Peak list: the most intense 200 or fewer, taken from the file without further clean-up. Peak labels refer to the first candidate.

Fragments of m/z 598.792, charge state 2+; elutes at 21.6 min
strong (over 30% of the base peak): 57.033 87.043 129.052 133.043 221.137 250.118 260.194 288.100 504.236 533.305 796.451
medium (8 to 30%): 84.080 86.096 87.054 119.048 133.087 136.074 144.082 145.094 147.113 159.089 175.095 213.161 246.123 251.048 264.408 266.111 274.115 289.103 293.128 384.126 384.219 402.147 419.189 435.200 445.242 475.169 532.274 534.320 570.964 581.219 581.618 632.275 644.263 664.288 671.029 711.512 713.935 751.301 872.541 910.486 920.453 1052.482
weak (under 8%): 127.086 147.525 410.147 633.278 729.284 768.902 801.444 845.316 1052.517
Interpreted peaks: imm K-NH3 at 84.080, imm L/I at 86.096, imm N at 87.054, imm C(cam) at 133.043, imm Y at 136.074, y1 at 147.113, imm W at 159.089, y2 at 260.194, b2 at 288.100, b2 13C at 289.103, b3-H2O at 384.126, b3 at 402.147, y4 at 533.305, b5 at 664.288, b6 at 751.301, y8-NH3 at 1052.482
Candidates:
1. [+27.9949]-VC[+57.0215]NYVSWIK (prob. 0.90)
Monoisotopic mass: 1195.5696 Da; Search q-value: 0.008; Protein match: Serine protease 1 (PRSS1, P00760); Residues: 232-240

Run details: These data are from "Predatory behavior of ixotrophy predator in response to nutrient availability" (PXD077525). Sample: Saprospira sp. CCB-QB6. Enzymatic digestion was performed using trypsin. Instrument used: 6550 iFunnel Q-TOF LC/MS. Fragmentation used: CID.